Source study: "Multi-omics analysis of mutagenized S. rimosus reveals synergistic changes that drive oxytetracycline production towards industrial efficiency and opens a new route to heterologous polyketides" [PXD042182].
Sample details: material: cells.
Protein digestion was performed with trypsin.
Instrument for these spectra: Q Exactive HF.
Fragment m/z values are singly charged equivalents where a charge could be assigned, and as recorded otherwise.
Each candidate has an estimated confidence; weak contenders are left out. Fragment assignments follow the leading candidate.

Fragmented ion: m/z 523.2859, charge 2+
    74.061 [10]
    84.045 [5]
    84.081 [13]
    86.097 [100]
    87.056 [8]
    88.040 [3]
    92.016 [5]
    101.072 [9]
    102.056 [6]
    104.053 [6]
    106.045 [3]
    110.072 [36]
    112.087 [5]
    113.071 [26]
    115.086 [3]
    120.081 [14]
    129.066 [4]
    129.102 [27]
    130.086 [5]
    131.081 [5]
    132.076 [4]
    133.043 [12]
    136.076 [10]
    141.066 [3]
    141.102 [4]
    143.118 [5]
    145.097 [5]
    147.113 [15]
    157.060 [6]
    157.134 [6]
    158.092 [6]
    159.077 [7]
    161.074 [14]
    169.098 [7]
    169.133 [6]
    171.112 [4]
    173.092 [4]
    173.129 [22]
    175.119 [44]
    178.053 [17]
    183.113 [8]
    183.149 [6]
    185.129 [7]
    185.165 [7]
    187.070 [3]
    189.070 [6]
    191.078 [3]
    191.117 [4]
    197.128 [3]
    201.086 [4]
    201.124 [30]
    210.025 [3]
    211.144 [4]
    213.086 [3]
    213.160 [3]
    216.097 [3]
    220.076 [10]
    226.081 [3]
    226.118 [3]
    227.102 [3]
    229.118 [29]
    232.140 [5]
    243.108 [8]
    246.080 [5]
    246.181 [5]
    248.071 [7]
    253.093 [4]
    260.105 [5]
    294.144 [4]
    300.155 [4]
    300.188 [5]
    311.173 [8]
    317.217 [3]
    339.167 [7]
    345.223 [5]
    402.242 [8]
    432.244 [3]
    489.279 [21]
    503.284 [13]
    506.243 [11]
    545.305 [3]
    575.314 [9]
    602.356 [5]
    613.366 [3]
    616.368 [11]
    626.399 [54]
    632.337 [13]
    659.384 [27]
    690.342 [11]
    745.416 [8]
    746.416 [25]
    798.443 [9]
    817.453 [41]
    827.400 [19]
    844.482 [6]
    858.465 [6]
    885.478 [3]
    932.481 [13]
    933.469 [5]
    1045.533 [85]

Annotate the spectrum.
175.119	y1
345.223	y3
402.242	y4
489.279	y5
659.384	y7
746.416	y8
817.453	y9
932.481	y10
229.118	b2
300.155	b3
158.092	y1-NH3
201.124	a2
216.097	int(ASG)
86.097	immonium L/I
88.040	immonium D
112.087	immonium R-NH3

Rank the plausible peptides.
LDASGLSGAVR
How sure: very strong

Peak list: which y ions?
y1, y3, y4, y5, y7, y8, y9 and y10.

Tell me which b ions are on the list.
b2 and b3.